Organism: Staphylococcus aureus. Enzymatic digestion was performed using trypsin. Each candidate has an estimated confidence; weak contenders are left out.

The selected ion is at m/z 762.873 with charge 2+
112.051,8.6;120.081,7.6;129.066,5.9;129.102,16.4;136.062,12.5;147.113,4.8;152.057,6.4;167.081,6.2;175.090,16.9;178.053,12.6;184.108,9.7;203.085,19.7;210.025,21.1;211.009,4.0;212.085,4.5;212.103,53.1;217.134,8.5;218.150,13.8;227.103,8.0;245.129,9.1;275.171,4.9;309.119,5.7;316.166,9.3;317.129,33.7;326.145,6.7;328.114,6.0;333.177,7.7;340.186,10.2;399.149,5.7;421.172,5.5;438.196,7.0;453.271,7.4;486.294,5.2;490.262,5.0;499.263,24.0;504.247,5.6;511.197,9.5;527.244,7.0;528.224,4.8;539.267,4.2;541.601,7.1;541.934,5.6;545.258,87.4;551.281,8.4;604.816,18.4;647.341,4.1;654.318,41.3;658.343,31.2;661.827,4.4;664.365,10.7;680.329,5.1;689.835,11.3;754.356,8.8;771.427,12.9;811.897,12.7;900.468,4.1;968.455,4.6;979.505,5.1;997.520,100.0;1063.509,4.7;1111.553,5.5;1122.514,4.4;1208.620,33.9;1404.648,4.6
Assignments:
129.102	y1-H2O
147.113	y1
175.090	a2
184.108	internal NP-CO
203.085	b2
212.103	internal NP
218.150	y2
227.103	internal PE
317.129	b3
326.145	internal NPN
328.114	internal PDD
333.177	y3
340.186	internal PEI
399.149	internal PDDA
438.196	internal PNPE
453.271	internal PEII
490.262	y9-H2O^2
499.263	y9^2
511.197	b5-NH3
527.244	y5-H2O
528.224	b5
545.258	y5
551.281	internal PNPEI
604.816	y11^2
658.343	y6
661.827	y12^2
664.365	internal PNPEII
754.356	p-NH3^2
771.427	y7
900.468	y8
979.505	y9-H2O
997.520	y9
1111.553	y10
1208.620	y11
First choice: MANPNPEIIPDDAK (confidence 99%)
Elemental formula: C65H105N17O23S
Monoisotopic mass: 1523.7290 Da
Intensity explained: 71%
Bonds covered: 11 of 13
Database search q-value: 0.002
Precursor neutral mass: 1523.731 Da
Order not shown by the fragments: M1-A2, P10-D11